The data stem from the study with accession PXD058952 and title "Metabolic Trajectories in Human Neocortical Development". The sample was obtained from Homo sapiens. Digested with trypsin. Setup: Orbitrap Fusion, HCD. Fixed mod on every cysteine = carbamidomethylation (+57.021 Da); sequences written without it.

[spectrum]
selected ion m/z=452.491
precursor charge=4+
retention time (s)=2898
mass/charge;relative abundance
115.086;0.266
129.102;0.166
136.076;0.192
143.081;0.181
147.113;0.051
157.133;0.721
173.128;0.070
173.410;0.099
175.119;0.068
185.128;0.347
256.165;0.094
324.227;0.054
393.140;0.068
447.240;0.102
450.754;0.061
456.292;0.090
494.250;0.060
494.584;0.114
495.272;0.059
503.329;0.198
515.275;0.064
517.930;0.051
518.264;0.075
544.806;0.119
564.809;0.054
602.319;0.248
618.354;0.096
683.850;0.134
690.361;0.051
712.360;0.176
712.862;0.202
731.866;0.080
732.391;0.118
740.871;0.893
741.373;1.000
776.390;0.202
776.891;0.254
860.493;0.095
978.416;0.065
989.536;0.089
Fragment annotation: [(147.113, "y(1)+ +K"), (503.329, "y(4)+ +SRI"), (618.354, "y(5)+ +N[Deamidated]"), (732.391, "y(6)+ +N"), (860.493, "y(7)+ +K"), (989.536, "y(8)+ +E"), (495.272, "y(8)++"), (544.806, "y(9)++ +V"), (602.319, "y(10)++ +D"), (683.850, "y(11)++ +Y"), (712.360, "y(12)++ +G"), (740.871, "y(13)++ +G"), (494.250, "y(13)+++"), (776.390, "y(14)++ +A"), (517.930, "y(14)+++"), (185.128, "b(2)+ +AL"), (256.165, "b(3)+ +A"), (129.102, "y(1)-H2O+"), (731.866, "y(13)-H2O++"), (157.133, "a(2)+"), (115.086, "int. AA-CO"), (143.081, "int. AA"), (393.140, "int. GGYD"), (136.076, "immonium Y"), (518.264, "y(14)+++ iso1"), (712.862, "y(12)++ iso1"), (741.373, "y(13)++ iso1"), (776.891, "y(14)++ iso1")]
First choice: ALAAGGYDVEKNN[Deamidated]SRIK
Conf.: 95%
Elemental formula: C77H127N23O27
Bond coverage: 13 of 16
Source protein: Histone H1.5 (H1-5, P16401)
Taxon: Homo sapiens
Neutral mass: 1805.935 Da
Residues whose order the peaks leave open: A1-L2, S14-I16